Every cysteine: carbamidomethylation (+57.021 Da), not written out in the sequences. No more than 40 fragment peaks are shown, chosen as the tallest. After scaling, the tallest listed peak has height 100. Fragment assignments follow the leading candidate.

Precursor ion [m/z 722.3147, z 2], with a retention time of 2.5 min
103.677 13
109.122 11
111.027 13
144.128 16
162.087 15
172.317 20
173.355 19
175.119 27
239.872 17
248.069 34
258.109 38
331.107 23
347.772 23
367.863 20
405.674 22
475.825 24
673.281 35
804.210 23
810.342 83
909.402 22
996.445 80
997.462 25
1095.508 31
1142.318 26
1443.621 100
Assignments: 175.12 y1; 673.28 y5; 810.34 y6; 405.67 y6^2; 909.40 y7; 996.45 y8; 1095.51 y9; 248.07 b2; 331.11 b3-H2O; 1443.62 prec
Plausible peptides: {"SCTVSVHCSNHR": "99%"}
Modified residues: only the fixed ones
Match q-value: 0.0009
Neutral mass: 1442.615 Da
Residues whose order the peaks leave open: S1-C2, C8-H11

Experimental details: Proteins were cut into peptides with trypsin. The experiment used Orbitrap Fusion Lumos as its mass spectrometer.